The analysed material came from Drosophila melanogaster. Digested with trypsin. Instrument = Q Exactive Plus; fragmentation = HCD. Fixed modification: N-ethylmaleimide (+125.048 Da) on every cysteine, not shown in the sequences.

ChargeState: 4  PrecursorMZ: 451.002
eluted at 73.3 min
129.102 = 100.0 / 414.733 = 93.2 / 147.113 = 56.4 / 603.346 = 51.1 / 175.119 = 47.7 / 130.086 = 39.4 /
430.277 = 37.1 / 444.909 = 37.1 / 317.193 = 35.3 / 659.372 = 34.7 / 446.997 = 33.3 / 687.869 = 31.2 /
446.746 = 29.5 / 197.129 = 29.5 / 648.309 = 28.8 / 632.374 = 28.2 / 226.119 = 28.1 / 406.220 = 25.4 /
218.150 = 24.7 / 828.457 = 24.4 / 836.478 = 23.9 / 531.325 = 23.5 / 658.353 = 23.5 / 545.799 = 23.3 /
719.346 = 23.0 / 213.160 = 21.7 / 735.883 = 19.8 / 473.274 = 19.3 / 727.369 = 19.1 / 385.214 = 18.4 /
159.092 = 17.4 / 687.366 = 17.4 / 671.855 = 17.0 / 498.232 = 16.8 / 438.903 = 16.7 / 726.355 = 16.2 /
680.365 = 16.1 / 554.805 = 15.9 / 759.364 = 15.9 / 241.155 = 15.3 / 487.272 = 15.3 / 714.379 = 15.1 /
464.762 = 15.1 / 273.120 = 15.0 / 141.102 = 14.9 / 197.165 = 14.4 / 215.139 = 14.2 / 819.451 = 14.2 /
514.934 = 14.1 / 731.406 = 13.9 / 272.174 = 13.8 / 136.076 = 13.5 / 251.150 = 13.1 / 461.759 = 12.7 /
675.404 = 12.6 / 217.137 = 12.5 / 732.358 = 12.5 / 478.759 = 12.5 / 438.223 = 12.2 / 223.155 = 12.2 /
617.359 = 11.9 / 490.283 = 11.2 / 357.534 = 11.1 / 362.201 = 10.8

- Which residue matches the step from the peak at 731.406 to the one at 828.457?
  Gap of 97.051 observed, consistent with residue mass 97.053 for proline (P).

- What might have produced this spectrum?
  KLWSAHLHPQSGQIAK [99%]

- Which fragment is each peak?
  147.113 = y1; 218.150 = y2; 603.346 = y6; 731.406 = y7; 828.457 = y8; 414.733 = y8 2+; 687.366 = y13 2+; 362.201 = b6 2+; 836.478 = b7; 487.272 = b8 2+; 357.534 = b9 3+; 671.855 = b12 2+; 735.883 = b13 2+; 129.102 = y1-H2O; 130.086 = y1-NH3; 714.379 = y7-NH3; 406.220 = y8-NH3 2+; 819.451 = b7-NH3; 478.759 = b8-NH3 2+; 727.369 = b13-NH3 2+; 446.746 = precursor-NH3 4+; 273.120 = int(QSG); 498.232 = int(PQSGQ); 159.092 = immonium W; 446.997 = precursor-NH3 4+ 13C
Probable co-eluting peptide: TRFNEATTLAAR/3 at m/z 450.91, with 175.119 = y1; 317.193 = y3; 430.277 = y4; 531.325 = y5; 632.374 = y6; 648.309 = b5; 719.346 = b6